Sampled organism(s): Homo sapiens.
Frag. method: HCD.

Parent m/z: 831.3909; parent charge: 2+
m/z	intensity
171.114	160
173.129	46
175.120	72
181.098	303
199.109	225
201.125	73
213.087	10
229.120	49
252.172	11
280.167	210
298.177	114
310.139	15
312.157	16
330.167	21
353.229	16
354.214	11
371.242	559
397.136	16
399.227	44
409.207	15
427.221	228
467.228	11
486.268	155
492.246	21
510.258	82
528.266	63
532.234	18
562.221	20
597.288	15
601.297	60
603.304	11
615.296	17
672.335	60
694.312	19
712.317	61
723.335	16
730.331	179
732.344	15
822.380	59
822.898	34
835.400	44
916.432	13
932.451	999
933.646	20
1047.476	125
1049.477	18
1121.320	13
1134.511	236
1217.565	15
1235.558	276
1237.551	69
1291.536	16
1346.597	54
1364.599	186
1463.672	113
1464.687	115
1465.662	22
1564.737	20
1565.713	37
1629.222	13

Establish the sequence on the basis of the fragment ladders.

The precursor at m/z 831.3909 with charge 2+ has a neutral mass of 1660.767 Da.

y ladder, read from the C-terminal end, beginning with water plus a proton (19.018):
y1 175.120: +156.102 = R
y3 371.242: +196.122 = maybe P + V; order not shown
y4 486.268: +115.026 = D
y5 601.297: +115.029 = D
y6 672.335: +71.038 = A
y7 835.400: +163.065 = Y
y8 932.451: +97.051 = P
y9 1047.476: +115.025 = D
y10 1134.511: +87.035 = S
y11 1235.558: +101.047 = T
y12 1364.599: +129.041 = E
y13 1463.672: +99.073 = V
Difference between MH+ and the last y ion: 198.10 = maybe P + T; order not shown

b ions: N-terminus first, starting mass one proton (1.007):
b2 199.109: +198.102 = maybe P + T; order not shown
b3 298.177: +99.068 = V
b4 427.221: +129.044 = E
b5 528.266: +101.045 = T
b6 615.296: +87.030 = S
b7 730.331: +115.035 = D
b 1291.536: +561.205 = a stretch that the mass alone does not identify
MH+ less water exceeds the last b ion by 352.23, corresponding to a stretch that the mass alone does not identify

These steps get as far as {198.102}VETSDPYADD{196.122}R, leaving the gaps open.

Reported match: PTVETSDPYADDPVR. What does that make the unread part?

- PT: calculated 198.100, observed 198.102
- PV: calculated 196.121, observed 196.122
Whole peptide: calculated 1660.758 Da, measured 1660.767.

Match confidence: firm, 99%
Annotation:
- 171.114: a2
- 173.129: internal-TV-CO
- 175.120: y1
- 181.098: b2-H2O
- 199.109: b2
- 201.125: internal-TV
- 213.087: internal-DP
- 229.120: internal-VE
- 280.167: b3-H2O
- 298.177: b3
- 312.157: internal-DPV
- 330.167: internal-TVE
- 353.229: y3-H2O
- 354.214: y3-NH3
- 371.242: y3
- 399.227: a4
- 409.207: b4-H2O
- 427.221: b4
- 486.268: y4
- 510.258: b5-H2O
- 528.266: b5
- 562.221: internal-PYADD
- 597.288: b6-H2O
- 601.297: y5
- 615.296: b6
- 672.335: y6
- 712.317: b7-H2O
- 723.335: y13-H2O++
- 730.331: b7
- 732.344: y13++
- 822.380: p-H2O++
- 835.400: y7
- 932.451: y8
- 1047.476: y9
- 1134.511: y10
- 1235.558: y11
- 1291.536: b12
- 1346.597: y12-H2O
- 1364.599: y12
- 1463.672: y13
- 1464.687: y13 isotope